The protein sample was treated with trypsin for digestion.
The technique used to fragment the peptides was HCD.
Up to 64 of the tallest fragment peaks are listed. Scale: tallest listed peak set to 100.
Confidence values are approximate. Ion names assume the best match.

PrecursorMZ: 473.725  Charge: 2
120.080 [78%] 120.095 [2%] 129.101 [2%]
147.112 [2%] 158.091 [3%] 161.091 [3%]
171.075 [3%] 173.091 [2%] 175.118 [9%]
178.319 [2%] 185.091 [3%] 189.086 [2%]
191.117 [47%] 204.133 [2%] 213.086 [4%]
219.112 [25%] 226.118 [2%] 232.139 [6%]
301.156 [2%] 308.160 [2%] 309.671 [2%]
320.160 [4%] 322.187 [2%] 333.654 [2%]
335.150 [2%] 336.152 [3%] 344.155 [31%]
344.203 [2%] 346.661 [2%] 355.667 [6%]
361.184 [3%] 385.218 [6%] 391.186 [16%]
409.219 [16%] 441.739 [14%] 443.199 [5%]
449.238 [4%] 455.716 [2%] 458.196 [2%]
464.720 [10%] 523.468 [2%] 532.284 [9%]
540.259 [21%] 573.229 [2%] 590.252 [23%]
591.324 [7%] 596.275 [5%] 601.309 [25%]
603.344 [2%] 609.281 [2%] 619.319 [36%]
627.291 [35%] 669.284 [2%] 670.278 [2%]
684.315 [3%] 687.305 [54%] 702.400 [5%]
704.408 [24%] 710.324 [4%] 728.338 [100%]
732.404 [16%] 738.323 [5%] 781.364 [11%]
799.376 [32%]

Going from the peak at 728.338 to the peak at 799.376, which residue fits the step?
Here the gap is 71.038, a match for alanine (A) with its residue mass of 71.037.

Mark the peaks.
175.118: y1
322.187: y2
409.219: y3
540.259: y4
627.291: y5
728.338: y6
799.376: y7
219.112: b2
320.160: b3
158.091: y1-NH3
609.281: y5-H2O
710.324: y6-H2O
355.667: y6-H2O++
781.364: y7-H2O
391.186: y7-H2O++
191.117: a2
464.720: parent-H2O++
161.091: int. TS-CO
171.075: int. TS-H2O
173.091: int. AT
189.086: int. TS
120.080: F immonium

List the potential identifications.
FATSMSFR
Probability: 0.99

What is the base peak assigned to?
The signal at m/z 728.338 is annotated y6: the last 6 residues (TSMSFR), charge 1+.